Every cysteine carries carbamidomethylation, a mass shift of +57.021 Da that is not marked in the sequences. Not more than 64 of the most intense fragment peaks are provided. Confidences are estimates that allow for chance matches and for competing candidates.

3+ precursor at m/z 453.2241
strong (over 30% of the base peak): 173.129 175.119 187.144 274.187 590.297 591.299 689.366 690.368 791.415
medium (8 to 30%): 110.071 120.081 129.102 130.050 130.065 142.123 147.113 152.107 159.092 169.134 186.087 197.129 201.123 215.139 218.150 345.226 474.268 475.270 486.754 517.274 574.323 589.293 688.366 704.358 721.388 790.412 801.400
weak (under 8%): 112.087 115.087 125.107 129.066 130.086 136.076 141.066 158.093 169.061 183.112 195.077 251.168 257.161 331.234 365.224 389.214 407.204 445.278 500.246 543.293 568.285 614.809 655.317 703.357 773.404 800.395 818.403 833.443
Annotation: 175.119 is y1+, 274.187 is y2+, 389.214 is y3+, 517.274 is y4+, 703.357 is y5+, 186.087 is b2+, 568.285 is b5+, 655.317 is b6+, 257.161 is y2-NH3+, 500.246 is y4-NH3+, 169.061 is b2-NH3+, 158.093 is a2+, 112.087 is Imm-R-NH3, 159.092 is Imm-W
Plausible peptides:
1) QGRPQ[Deamidated]SWQDVR: 0.50
2) Q[Deamidated]GRPQSWQDVR: 0.35
3) another sequence or form: 0.15
Protein: Laminin subunit beta-3 (LAMB3, Q13751)

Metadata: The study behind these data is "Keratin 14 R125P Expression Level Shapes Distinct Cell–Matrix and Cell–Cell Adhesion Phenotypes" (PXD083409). The sample is from Homo sapiens. Sample conditions: material: integrin adhesion complexes from keratinocytes; time: 72 h culture; extract: DTBP-crosslinked integrin adhesion complex isolation, in-gel trypsin digestion. Enzymatic digestion was performed using trypsin. Which instrument? Q Exactive HF.